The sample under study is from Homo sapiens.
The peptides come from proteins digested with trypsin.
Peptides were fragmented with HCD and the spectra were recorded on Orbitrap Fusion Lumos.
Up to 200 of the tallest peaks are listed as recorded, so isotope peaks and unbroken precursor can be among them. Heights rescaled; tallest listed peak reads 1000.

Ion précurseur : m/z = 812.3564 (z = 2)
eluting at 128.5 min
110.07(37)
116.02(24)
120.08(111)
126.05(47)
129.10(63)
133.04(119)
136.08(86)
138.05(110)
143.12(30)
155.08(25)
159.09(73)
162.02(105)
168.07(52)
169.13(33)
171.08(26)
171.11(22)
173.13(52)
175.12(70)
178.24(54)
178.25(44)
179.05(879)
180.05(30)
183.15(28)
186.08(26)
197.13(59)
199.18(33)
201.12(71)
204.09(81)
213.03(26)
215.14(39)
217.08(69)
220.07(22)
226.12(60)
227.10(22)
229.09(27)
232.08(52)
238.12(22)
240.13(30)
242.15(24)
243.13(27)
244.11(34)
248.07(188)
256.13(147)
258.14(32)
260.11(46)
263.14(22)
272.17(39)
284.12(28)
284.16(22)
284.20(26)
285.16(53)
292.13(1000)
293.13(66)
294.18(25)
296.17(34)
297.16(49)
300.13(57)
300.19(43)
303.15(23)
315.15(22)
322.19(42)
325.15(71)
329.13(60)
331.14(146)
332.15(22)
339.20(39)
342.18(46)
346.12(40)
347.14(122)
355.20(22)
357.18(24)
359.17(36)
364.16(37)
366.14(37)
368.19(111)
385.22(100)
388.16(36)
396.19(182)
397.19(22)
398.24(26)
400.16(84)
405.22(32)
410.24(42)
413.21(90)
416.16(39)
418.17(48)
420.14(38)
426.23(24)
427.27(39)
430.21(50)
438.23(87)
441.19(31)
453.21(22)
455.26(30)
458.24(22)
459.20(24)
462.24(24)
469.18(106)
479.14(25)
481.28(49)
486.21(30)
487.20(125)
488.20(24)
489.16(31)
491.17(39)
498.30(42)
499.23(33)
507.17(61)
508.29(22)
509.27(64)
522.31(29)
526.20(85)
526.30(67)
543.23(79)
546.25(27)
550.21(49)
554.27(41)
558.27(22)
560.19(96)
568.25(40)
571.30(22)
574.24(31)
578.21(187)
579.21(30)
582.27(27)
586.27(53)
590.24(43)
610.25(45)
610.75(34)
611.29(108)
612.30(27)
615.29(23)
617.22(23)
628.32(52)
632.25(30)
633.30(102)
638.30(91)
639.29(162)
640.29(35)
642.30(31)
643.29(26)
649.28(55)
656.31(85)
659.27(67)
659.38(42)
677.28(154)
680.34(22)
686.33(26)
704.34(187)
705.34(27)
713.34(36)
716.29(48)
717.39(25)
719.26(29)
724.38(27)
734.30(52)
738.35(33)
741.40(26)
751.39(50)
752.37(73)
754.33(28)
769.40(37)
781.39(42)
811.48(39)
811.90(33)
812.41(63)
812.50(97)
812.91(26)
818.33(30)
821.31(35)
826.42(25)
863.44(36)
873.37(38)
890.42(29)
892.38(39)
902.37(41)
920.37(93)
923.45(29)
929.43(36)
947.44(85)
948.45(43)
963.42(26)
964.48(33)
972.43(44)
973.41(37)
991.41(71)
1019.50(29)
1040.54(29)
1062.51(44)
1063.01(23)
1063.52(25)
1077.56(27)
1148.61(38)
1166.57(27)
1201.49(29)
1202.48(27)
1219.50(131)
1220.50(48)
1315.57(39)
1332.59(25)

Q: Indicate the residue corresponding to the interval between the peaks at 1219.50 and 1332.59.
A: Measured gap 113.09 versus residue mass 113.08: a match to leucine or isoleucine (L/I).

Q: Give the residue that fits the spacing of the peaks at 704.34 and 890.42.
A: Observed 186.08, residue mass 186.08, matched to tryptophan (W).

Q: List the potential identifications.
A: SC(+57.02)VC(+57.02)AVGWAGNGILC(+57.02) [very strong, 99%]

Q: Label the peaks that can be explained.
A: imm C(cam) (133.04), internal-AV-CO (143.12), imm W (159.09), internal-AV (171.11), y1 (179.05), y1+i (180.05), a2 (220.07), internal-GNG (229.09), internal-C(+57.02)A (232.08), internal-GW (244.11), b2 (248.07), internal-C(+57.02)V (260.11), internal-GIL (284.20), internal-NGI (285.16), y2 (292.13), y2+i (293.13), internal-AGNG (300.13), internal-GWA (315.15), b3-H2O (329.13), internal-VC(+57.02)A (331.14), internal-VC(+57.02)A+i (332.15), internal-GNGI (342.18), b3 (347.14), internal-C(+57.02)AVG (388.16), internal-NGIL (398.24), y3 (405.22), internal-C(+57.02)VC(+57.02) (420.14), internal-VC(+57.02)AV (430.21), y4 (462.24), b4-H2O (489.16), internal-C(+57.02)VC(+57.02)A (491.17), b4 (507.17), a5 (550.21), b5-H2O (560.19), b5 (578.21), b5+i (579.21), y6 (633.30), a6 (649.28), b6-H2O (659.27), b6 (677.28), y7 (704.34), y7+i (705.34), b7-H2O (716.29), b7 (734.30), y8 (890.42), a8 (892.38), b8-H2O (902.37), b8 (920.37), y9 (947.44), y9+i (948.45), a9 (963.42), b9-H2O (973.41), b9 (991.41), b12-H2O (1201.49), b12-H2O+i (1202.48), b12 (1219.50), b12+i (1220.50), b13 (1332.59)

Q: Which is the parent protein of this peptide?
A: Cartilage oligomeric matrix protein (COMP, P49747), residues 252 to 266.

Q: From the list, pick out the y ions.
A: y1, y2, y3, y4, y6, y7, y8 and y9.

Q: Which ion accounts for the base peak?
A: m/z 292.13 is assigned as y2, that is, the last 2 residues (LC), charge 1+.

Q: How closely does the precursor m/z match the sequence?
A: Calculated m/z 812.3575 implies an error of -1.3 ppm.